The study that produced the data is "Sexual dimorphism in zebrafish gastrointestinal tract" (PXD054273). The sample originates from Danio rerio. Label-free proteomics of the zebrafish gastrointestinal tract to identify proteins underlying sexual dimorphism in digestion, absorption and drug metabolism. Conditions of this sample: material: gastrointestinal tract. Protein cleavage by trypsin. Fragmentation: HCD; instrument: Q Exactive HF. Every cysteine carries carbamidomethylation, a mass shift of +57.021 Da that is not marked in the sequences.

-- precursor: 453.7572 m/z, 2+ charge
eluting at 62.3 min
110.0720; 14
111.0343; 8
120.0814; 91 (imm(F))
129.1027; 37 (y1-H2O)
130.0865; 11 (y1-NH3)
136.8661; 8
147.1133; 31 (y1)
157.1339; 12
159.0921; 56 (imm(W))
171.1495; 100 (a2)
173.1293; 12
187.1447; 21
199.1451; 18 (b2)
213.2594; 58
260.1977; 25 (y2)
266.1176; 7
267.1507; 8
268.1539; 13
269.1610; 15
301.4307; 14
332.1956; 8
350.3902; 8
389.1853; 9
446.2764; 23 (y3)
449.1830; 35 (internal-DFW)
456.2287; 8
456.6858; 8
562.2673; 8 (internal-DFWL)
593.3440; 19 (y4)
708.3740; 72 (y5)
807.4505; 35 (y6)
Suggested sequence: VVDFWLK
Reliability: 0.99
PTMs: none
Calculated mass: 905.5011 Da
Precursor mass error: -1.4 ppm
Bonds covered: 6 of 6
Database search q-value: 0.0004
Protein: N-acylglucosamine 2-epimerase (renbp, B0S6K7)
Protein positions: 20-26
Neutral mass: 905.500 Da
Order taken from the database: none